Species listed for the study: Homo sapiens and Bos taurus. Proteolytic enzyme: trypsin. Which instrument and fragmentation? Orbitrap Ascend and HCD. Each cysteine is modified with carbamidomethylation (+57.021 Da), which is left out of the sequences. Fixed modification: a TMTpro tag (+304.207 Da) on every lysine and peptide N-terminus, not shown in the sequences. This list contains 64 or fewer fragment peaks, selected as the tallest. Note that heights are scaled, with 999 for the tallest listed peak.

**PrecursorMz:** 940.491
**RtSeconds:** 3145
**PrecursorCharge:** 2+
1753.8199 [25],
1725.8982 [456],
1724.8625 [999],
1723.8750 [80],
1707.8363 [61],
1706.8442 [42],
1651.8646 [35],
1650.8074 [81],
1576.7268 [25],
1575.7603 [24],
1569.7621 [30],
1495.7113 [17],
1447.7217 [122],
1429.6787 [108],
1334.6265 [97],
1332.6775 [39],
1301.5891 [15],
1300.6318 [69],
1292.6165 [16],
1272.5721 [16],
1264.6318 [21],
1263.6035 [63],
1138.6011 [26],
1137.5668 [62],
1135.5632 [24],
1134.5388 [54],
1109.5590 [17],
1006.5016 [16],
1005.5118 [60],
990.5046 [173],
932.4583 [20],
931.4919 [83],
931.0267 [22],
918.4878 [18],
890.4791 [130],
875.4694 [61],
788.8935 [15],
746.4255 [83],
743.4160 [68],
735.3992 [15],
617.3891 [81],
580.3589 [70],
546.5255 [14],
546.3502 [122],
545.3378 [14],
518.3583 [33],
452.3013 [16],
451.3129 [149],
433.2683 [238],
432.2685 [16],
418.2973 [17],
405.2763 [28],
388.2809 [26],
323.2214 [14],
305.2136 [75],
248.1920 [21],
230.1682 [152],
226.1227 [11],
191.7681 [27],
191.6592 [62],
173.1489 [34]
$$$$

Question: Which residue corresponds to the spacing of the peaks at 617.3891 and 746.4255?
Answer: The observed gap, 129.0364, agrees with the residue mass of glutamate (E), 129.0426.

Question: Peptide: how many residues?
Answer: Residue count: 10.

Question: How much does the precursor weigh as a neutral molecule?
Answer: First m/z − 1.00728, then × 2: 1878.967 Da.

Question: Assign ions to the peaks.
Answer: 451.3129 (y1+); 580.3589 (y2+); 743.4160 (y3+); 890.4791 (y4+); 1005.5118 (y5+); 1134.5388 (y6+); 1263.6035 (y7+); 1334.6265 (y8+); 1447.7217 (y9+); 433.2683 (b1+); 546.3502 (b2+); 617.3891 (b3+); 746.4255 (b4+); 875.4694 (b5+); 990.5046 (b6+); 1137.5668 (b7+); 1300.6318 (b8+); 1429.6787 (b9+); 405.2763 (a1+); 518.3583 (a2+); 931.4919 (prec-H2O++); 305.2136 (tag ion)

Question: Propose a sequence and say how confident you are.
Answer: QIAEEDFYEK, probability 99%

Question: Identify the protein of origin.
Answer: DNA replication licensing factor MCM7 (MCM7, P33993, Homo sapiens), residues 326 to 335.